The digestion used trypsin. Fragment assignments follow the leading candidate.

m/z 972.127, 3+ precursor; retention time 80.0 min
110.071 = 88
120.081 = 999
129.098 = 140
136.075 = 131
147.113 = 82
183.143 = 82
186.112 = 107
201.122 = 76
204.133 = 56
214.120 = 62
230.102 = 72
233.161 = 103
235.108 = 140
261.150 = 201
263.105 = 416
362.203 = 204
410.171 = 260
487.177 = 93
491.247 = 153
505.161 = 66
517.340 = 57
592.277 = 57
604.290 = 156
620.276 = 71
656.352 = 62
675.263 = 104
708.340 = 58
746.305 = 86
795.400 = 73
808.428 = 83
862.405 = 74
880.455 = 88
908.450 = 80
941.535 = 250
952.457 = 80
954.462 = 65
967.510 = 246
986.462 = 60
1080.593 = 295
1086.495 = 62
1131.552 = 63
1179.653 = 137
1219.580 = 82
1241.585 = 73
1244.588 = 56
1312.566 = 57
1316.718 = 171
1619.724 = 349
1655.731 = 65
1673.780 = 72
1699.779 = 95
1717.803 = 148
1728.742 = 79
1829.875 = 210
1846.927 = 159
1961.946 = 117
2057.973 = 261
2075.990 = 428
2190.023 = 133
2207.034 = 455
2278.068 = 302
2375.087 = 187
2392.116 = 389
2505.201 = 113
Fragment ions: y1 at 147.113 | y2 at 204.133 | y4 at 362.203 | y5 at 491.247 | y9 at 967.510 | y10 at 1080.593 | y11 at 1179.653 | y12 at 1316.718 | y17 at 1846.927 | y18 at 1961.946 | y19 at 2075.990 | y20 at 2207.034 | y21 at 2278.068 | y22 at 2392.116 | y23 at 2505.201 | b2 at 263.105 | b3 at 410.171 | b6 at 708.340 | y17-NH3 at 1829.875 | y19-H2O at 2057.973 | y20-NH3 at 2190.023 | y22-NH3 at 2375.087 | y23-NH3^2 at 1244.588 | b5-NH3 at 620.276 | a2 at 235.108 | internal-IS at 201.122 | immonium H at 110.071 | immonium F at 120.081 | immonium Y at 136.075
Candidate: FDFLNAMNDEESNAHVISYLLETGGK (high)
Elemental formula: C128H192N32O44S
Calculated mass: 2913.3491 Da
Intensity explained: 65%
Bond coverage: 16 of 25
Observed mass: 2913.359 Da
Residues the ladder does not order: F1-D2, E10-A14, S18-L21, T23-G24